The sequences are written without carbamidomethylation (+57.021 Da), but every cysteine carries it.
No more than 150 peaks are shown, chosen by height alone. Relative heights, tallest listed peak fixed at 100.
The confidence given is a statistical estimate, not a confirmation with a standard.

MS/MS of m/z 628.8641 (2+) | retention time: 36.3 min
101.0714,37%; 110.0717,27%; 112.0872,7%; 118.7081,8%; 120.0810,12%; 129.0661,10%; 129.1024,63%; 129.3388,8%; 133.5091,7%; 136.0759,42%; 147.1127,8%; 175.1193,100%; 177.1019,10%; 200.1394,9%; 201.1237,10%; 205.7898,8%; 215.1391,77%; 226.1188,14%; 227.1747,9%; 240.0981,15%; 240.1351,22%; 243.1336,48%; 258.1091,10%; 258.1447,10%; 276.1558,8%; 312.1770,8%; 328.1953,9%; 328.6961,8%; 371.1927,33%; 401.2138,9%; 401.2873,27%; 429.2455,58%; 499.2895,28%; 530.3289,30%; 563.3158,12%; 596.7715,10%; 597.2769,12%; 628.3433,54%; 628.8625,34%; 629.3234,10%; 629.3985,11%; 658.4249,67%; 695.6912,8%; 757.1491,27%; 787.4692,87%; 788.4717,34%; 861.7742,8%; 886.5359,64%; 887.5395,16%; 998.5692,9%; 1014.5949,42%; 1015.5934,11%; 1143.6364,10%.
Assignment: LEQVEKELLR
Match probability: 99%
Calculated mass: 1255.7136 Da | Mass error: +0.0 ppm | Cleavages seen: 8 of 9 | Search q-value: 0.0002 | Protein: ATP synthase peripheral stalk subunit OSCP, mitochondrial (ATP5PO, P48047) | Position in protein: 55-64 | Precursor neutral mass: 1255.714 Da | Order not fixed by the main ion series: none
Peak assignments:
101.0714 → imm. Q
112.0872 → imm. R-NH3
175.1193 → y1
215.1391 → a2
227.1747 → int. LL
240.0981 → int. EQ-H2O
240.1351 → int. EK-H2O
243.1336 → b2
258.1091 → int. EQ
258.1447 → int. EK
371.1927 → b3
401.2873 → y3
499.2895 → y8-NH3^2
530.3289 → y4
563.3158 → y9-H2O^2
628.8625 → precursor^2
658.4249 → y5
787.4692 → y6
788.4717 → y6 13C
886.5359 → y7
887.5395 → y7 13C
1014.5949 → y8
1015.5934 → y8 13C
1143.6364 → y9

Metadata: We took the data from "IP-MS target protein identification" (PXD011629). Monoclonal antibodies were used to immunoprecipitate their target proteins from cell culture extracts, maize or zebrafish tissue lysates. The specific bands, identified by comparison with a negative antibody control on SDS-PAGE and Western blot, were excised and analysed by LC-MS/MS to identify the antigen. Sample details: material: SDS-PAGE gel band of immunoprecipitate; treatment: immunoprecipitation with monoclonal antibody; extract: antibody pull-down, in-gel digest. Cleaved with trypsin. For these spectra the fragmentation method was HCD.